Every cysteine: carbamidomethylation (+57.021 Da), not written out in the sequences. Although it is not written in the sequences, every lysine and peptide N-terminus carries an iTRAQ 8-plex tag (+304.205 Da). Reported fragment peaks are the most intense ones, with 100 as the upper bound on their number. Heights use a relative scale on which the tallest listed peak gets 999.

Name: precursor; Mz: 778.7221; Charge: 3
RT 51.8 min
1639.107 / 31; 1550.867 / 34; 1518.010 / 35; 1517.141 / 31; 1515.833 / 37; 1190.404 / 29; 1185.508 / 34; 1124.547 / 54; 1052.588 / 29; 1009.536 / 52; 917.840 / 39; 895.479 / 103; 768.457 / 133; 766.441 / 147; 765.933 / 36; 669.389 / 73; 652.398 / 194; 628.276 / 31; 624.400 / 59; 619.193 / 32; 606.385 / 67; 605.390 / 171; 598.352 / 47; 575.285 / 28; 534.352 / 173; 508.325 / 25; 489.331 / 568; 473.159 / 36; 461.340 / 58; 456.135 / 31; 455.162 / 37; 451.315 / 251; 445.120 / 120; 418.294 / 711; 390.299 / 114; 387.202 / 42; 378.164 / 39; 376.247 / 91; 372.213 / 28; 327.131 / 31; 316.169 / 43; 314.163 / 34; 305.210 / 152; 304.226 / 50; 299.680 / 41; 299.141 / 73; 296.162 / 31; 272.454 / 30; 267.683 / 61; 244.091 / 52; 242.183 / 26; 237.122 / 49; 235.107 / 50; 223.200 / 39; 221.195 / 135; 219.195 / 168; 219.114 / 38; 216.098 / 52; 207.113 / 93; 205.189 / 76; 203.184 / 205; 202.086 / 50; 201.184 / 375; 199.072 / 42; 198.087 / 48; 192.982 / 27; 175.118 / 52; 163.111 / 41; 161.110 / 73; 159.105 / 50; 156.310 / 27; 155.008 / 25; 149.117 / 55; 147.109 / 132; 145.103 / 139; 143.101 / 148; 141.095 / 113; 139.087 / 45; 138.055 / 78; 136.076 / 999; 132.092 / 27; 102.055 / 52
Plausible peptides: {"LAYNENDNTYYAM(ox)K": "near certain"}
Error: -0.6 ppm | Intensity explained: 59% | Bonds covered: 10 of 13 | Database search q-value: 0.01 | Protein: Calcium/calmodulin-dependent protein kinase kinase 2 (Camkk2, O88831) | Observed mass: 2333.144 Da
Interpreted peaks:
102.055: imm. E
136.076: imm. Y
198.087: int(NT-18)
207.113: int(AY-28)
216.098: int(NT)
235.107: int(AY)
244.091: int(NE)
267.683: y(2)-64(2+)
299.141: int(YY-28)
299.680: y(2)(2+)
305.210: tag ion
327.131: int(YY)
390.299: a(1)
418.294: b(1)
451.315: y(1)
461.340: a(2)
473.159: int(NEND)
489.331: b(2)
534.352: y(2)-64
598.352: y(2)
605.390: y(3)-64
606.385: y(3)-64 isotope
624.400: a(3)
652.398: b(3)
669.389: y(3)
766.441: b(4)
768.457: y(4)-64
895.479: b(5)
1009.536: b(6)
1124.547: b(7)

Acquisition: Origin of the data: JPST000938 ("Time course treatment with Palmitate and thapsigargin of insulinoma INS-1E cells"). Biological source: Rattus rattus. Sample conditions: material: INS-1E insulinoma cells; strain: INS-1E. Proteolytic enzyme: trypsin. Instrument = LTQ Orbitrap Velos; fragmentation = HCD.